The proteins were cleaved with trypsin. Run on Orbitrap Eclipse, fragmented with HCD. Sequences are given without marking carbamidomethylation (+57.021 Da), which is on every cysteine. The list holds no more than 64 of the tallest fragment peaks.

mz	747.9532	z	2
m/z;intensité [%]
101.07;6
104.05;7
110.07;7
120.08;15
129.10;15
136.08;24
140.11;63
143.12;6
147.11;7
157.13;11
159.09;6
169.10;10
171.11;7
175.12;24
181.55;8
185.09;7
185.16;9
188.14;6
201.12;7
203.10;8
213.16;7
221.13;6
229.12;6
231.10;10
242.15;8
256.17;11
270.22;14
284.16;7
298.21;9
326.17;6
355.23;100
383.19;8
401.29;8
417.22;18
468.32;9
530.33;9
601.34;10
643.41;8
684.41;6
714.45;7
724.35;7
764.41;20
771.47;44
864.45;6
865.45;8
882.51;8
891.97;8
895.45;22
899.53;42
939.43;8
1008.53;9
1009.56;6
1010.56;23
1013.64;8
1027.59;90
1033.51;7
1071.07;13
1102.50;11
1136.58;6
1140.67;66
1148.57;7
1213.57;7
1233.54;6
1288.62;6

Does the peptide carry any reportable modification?
Yes. Modification entry: propionylation on K3.

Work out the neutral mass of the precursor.
1493.892 Da, from (m/z − 1.00728) × 2.

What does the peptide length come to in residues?
Residue count: 13.

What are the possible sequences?
1. VAK(prop)IQQGALELLR (strong)

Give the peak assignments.
101.07 [immonium Q], 143.12 [a2], 171.11 [b2], 175.12 [y1], 242.15 [internal IQ], 256.17 [internal AK(prop)], 270.22 [internal K(prop)I-CO], 298.21 [internal K(prop)I], 355.23 [b3], 401.29 [y3], 468.32 [b4], 530.33 [y4], 643.41 [y5], 714.45 [y6], 771.47 [y7], 882.51 [y8-NH3], 899.53 [y8], 1010.56 [y9-NH3], 1027.59 [y9], 1140.67 [y10]

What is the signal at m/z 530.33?
Peak m/z 530.33 -> y4: the last 4 residues (ELLR), charge 1+.

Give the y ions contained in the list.
y1, y3, y4, y5, y6, y7, y8, y9 and y10.